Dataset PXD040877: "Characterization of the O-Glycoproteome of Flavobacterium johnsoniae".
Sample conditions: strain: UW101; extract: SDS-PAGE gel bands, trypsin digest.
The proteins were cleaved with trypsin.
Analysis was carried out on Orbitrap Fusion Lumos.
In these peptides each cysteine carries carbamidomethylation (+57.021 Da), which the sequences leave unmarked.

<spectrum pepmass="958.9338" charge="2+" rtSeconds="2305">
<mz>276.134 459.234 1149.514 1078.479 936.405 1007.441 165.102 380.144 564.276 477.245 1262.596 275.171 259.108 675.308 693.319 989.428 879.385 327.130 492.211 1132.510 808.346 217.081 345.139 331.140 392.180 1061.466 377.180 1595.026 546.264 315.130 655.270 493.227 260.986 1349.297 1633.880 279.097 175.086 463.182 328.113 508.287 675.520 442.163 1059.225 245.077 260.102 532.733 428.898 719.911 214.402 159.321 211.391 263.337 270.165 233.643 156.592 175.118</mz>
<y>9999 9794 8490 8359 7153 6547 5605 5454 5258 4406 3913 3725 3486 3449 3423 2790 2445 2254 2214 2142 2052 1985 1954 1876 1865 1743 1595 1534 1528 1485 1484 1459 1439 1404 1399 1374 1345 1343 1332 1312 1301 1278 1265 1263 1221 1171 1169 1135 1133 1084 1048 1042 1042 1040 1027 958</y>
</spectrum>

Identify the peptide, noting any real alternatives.
FQTDYLAAAGADESW(ox)GAK
Confidence: 90%

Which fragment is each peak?
217.081: internal TD, 245.077: internal DE, 259.108: b2-NH3, 260.102: internal W(ox)G, 275.171: y3, 276.134: b2, 279.097: internal DY, 315.130: internal AGAD, 327.130: internal QTD-H2O, 331.140: internal W(ox)GA, 345.139: internal QTD, 377.180: b3, 380.144: internal TDY, 392.180: internal DYL, 459.234: y4-H2O, 477.245: y4, 492.211: b4, 493.227: internal TDYL, 546.264: y5-H2O, 564.276: y5, 655.270: b5, 675.308: y6-H2O, 693.319: y6, 808.346: y7, 879.385: y8, 936.405: y9, 989.428: y10-H2O, 1007.441: y10, 1078.479: y11, 1149.514: y12, 1262.596: y13

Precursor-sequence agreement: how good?
m/z (calc) = 958.9367; error = -3.0 ppm.

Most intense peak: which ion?
The peak at m/z 276.134 is the ion b2, which here means the first 2 residues (FQ), charge 1+.

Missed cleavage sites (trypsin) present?
Zero missed sites.

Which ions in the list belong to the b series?
b2, b3, b4 and b5.